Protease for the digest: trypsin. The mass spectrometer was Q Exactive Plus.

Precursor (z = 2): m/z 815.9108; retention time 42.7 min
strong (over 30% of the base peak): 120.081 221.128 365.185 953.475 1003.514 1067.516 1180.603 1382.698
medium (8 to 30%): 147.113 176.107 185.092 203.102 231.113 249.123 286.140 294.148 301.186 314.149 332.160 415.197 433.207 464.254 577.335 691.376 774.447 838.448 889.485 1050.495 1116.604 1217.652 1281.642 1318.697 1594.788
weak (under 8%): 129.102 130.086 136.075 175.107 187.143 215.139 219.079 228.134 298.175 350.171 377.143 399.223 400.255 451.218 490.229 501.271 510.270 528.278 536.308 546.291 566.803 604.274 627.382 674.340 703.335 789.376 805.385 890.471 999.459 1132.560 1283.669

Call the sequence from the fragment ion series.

In neutral form, the 2+ precursor at m/z 815.9108 has a mass of 1629.807 Da.

y series, read from the C-terminus, beginning at water plus a proton (19.018):
y1 147.113: +128.095 = K
y2 294.148: +147.035 = M(+15.99)
y3 365.185: +71.037 = A
y4 464.254: +99.069 = V
y5 577.335: +113.081 = L/I
y6 691.376: +114.041 = N
y7 838.448: +147.072 = F
y8 953.475: +115.027 = D
y9 1067.516: +114.041 = N
y10 1180.603: +113.087 = L/I
y11 1281.642: +101.039 = T
y12 1382.698: +101.056 = T
What is left from the last y ion to MH+: 248.12 = possibly F + T

Stepping through the b ions from the N-terminus, beginning from a proton (1.007):
b2 249.123: +248.116 = possibly F + T
b3 350.171: +101.048 = T
b4 451.218: +101.047 = T

That gives (248.116 Da)TTLNDFNLVAM[+15.9949]K; these steps do not settle the rest. Each L may be isoleucine.

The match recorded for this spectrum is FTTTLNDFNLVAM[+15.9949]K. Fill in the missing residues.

Gap 248.116 -> FT (248.116)
Whole peptide: calculated 1629.807 Da, measured 1629.807.

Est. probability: 85%
Could also be: FTTTLNDFNLVSMK | 15%
Identified fragments, taking the likeliest candidate:
ion	m/z
y9	1067.516
y3	365.185
y10	1180.603
y9-CH4SO	1003.514
a2	221.128
imm F	120.081
y8	953.475
y12	1382.698
y4	464.254
b2-H2O	231.113
b4-H2O	433.207
b2	249.123
y7	838.448
y11	1281.642
b3-H2O	332.160
y6	691.376
y2	294.148
internal-TT-H2O	185.092
y10-CH4SO	1116.604
y12-CH4SO	1318.697
y3-CH4SO	301.186
y11-CH4SO	1217.652
y5	577.335
internal-TT	203.102
y9-NH3	1050.495
y1	147.113
y7-CH4SO	774.447
y1-H2O	129.102
internal-TL-CO	187.143
y1-NH3	130.086
internal-TT-CO	175.107
b5-H2O	546.291
internal-TL	215.139
y4-CH4SO	400.255
y6-CH4SO	627.382
internal-AM[+15.9949]	219.079
internal-LN	228.134
b4	451.218
internal-NDF	377.143
internal-LNDF	490.229
b3	350.171